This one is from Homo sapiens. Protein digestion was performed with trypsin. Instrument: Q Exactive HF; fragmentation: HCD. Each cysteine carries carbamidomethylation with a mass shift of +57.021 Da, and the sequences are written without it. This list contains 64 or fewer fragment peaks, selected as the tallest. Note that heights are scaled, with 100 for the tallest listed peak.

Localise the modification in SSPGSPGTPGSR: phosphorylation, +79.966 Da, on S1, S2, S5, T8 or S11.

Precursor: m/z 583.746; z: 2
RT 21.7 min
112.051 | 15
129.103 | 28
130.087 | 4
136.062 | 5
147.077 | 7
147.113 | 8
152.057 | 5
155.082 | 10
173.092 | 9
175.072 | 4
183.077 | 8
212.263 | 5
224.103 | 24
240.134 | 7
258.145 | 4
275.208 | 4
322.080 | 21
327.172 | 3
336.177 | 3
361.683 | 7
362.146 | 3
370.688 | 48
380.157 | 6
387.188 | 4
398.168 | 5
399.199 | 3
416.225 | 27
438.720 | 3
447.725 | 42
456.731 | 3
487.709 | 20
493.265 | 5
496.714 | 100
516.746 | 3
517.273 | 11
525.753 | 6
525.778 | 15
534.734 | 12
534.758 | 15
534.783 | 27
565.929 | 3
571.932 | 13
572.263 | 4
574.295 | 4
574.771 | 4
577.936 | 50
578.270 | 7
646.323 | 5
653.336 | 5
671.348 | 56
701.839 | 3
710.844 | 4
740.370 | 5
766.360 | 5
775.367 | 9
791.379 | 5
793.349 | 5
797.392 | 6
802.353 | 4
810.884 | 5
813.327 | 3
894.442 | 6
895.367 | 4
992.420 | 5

Site = S5; peptide = SSPGS[Phospho]PGTPGSR. There is a fit between b2 at 175.072, y10(2+) at 496.714 and y10 at 992.420 and S5, and none between b2 at 175.072, y10(2+) at 496.714 and y10 at 992.420 and S2. The modification must be on S5, not on T8, to fit y5 at 517.273, y6 at 574.295 and y7 at 671.348. The fragment evidence, b2 at 175.072, y10(2+) at 496.714 and y10 at 992.420, agrees with S5 but not with S1.

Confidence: 99%
Fragment matches: 416.225 -> y4 | 517.273 -> y5 | 574.295 -> y6 | 671.348 -> y7 | 336.177 -> y7(2+) | 895.367 -> y9 | 992.420 -> y10 | 496.714 -> y10(2+) | 175.072 -> b2 | 399.199 -> y4-17 | 653.336 -> y7-18 | 327.172 -> y7-18(2+) | 740.370 -> y8-98 | 370.688 -> y8-98(2+) | 797.392 -> y9-98 | 894.442 -> y10-98 | 447.725 -> y10-98(2+) | 487.709 -> y10-18(2+) | 398.168 -> b5-98 | 147.077 -> a2 | 534.758 -> precursor-98(2+) | 155.082 -> internal-PG | 322.080 -> internal-PGS[Phospho]